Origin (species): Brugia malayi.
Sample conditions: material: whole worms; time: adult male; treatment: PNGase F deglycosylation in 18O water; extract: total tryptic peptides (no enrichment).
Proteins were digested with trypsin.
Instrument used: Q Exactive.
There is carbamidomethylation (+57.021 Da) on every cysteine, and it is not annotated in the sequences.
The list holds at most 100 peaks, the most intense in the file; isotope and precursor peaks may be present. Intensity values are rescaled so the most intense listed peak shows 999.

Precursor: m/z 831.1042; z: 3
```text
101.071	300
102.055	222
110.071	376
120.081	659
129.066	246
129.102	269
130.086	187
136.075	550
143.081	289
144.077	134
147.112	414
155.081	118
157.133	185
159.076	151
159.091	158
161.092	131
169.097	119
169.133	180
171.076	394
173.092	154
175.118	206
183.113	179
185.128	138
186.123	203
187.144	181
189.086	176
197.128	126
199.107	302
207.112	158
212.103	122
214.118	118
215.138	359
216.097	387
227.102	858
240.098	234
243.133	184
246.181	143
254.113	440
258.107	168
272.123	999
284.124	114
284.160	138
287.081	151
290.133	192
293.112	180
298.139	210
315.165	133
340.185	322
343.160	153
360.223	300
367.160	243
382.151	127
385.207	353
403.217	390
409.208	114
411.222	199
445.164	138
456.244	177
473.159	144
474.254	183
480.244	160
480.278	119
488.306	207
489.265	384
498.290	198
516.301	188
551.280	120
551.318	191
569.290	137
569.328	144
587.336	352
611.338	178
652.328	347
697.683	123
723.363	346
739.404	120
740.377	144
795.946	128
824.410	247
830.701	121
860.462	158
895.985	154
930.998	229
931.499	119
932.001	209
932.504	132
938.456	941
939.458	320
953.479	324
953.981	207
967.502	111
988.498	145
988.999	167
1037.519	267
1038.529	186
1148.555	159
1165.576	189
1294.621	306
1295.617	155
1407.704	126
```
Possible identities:
#1 TSTLIAPELSAIEQVNTAYENVK	0.99
Precursor error: +2.2 ppm | Explained intensity: 49% | Bonds covered: 17 of 22 | Protein match: Dynein heavy chain, cytoplasmic (Bma-dhc-1, A0A1P6C721) | Location: 494-516 | Taxon: Brugia malayi | Order not shown by the fragments: T1-S2, P7-A11
Ion assignments: y(1) +K = 147.11, y(2) +V = 246.18, y(3) +N = 360.22, y(4) +E = 489.27, y(5) +Y = 652.33, y(6) +A = 723.36, y(7) +T = 824.41, y(8) +N = 938.46, y(9) +V = 1037.52, y(10) +Q = 1165.58, y(11) +E = 1294.62, y(12) +I = 1407.70, y(18)^2 = 988.50, b(2) +TS = 189.09, b(3) +T = 290.13, b(4) +L = 403.22, b(5) +I = 516.30, b(6) +A = 587.34, y(1)-H2O = 129.10, y(1)-NH3 = 130.09, y(10)-NH3 = 1148.56, b(2)-H2O = 171.08, b(3)-H2O = 272.12, b(4)-H2O = 385.21, b(5)-H2O = 498.29, b(6)-H2O = 569.33, a(2) = 161.09, a(5) = 488.31, int(APE) = 298.14, int(VNT) = 315.17, int(PEL) = 340.19, int(ENV) = 343.16, int(IAPE) = 411.22, int(PELSAI) = 611.34, imm(Q) = 101.07, imm(E) = 102.06, imm(Y) = 136.08, y(8) 13C = 939.46, y(18)^2 13C = 989.00, y(9) 13C = 1038.53, y(11) 13C = 1295.62